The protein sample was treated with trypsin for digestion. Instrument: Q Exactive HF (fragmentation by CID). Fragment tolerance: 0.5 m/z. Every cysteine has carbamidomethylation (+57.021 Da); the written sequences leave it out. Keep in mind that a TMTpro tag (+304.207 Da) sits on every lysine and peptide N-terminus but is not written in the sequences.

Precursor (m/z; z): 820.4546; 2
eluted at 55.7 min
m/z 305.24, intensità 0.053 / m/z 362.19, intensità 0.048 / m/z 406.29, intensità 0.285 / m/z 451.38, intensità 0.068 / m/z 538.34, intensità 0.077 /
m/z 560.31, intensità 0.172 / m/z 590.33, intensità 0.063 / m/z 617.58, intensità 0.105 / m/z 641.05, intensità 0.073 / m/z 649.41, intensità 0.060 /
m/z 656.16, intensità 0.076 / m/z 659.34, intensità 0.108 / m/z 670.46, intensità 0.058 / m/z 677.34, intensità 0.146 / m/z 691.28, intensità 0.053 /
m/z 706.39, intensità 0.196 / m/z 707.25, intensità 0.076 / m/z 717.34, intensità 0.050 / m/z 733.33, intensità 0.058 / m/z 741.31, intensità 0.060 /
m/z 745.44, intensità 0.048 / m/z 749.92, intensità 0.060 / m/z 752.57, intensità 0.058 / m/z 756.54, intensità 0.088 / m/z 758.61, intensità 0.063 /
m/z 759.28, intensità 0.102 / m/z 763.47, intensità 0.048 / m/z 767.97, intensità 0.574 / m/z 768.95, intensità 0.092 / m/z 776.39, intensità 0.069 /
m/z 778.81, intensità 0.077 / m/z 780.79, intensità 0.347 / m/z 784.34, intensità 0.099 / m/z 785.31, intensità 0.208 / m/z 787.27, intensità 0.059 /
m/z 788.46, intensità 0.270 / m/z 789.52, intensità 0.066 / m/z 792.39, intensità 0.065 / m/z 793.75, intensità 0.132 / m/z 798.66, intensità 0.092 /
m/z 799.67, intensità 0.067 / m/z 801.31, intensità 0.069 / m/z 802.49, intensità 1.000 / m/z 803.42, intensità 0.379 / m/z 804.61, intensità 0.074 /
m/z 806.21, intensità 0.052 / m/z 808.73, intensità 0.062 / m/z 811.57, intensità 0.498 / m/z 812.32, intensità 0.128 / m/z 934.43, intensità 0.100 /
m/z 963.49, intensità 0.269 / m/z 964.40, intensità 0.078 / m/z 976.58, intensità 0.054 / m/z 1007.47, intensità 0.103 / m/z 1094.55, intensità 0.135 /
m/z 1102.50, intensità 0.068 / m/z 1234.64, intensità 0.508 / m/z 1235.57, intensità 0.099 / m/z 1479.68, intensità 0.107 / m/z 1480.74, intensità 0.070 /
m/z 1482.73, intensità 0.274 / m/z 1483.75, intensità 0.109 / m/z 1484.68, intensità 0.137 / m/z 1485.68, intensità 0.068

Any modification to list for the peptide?
The answer is no.

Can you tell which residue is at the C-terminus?
The residue is lysine (K).

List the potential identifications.
TPSSPCPASK
How sure: high, 95%

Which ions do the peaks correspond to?
406.29: b1, 451.38: y1, 538.34: y2, 560.31: y8-H2O 2+, 590.33: b3, 649.41: a4, 659.34: b4-H2O, 677.34: b4, 706.39: y4, 707.25: y4 M+1, 756.54: b5-H2O, 811.57: parent-H2O 2+, 934.43: b6, 963.49: y6, 964.40: y6 M+1, 1102.50: b8, 1234.64: y9, 1235.57: y9 M+1